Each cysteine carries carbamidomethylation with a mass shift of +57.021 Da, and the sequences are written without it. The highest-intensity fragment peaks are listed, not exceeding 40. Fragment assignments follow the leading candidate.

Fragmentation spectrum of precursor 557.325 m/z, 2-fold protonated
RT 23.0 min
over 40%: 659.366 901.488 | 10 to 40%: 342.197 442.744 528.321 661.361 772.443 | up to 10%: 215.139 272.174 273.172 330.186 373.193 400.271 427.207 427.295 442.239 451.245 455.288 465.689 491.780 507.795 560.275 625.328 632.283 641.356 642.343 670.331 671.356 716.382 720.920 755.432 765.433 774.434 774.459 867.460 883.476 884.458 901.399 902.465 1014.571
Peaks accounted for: 272.174 y2 | 400.271 y3 | 528.321 y4 | 659.366 y5 | 330.186 y5^2 | 772.443 y6 | 901.488 y7 | 451.245 y7^2 | 1014.571 y8 | 507.795 y8^2 | 342.197 b3 | 455.288 b4 | 642.343 y5-17 | 755.432 y6-17 | 883.476 y7-18 | 884.458 y7-17 | 442.239 y7-18^2 | 442.744 y7-17^2
What it could be:
  VIEIMQKPR | almost certain
Mods: none; Formula: C49H88N14O13S; Share of listed intensity explained: 76%; Cleavages seen: 7 of 8; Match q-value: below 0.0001; Source protein: Matrilysin (MMP7, P09237); Taxon: Homo sapiens; Neutral mass: 1112.635 Da

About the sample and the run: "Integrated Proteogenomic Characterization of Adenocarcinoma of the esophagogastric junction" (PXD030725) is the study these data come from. Taxon: Homo sapiens. Recorded for this sample: material: esophagogastric junction tissue. Protease used: trypsin. The data come from autoflex.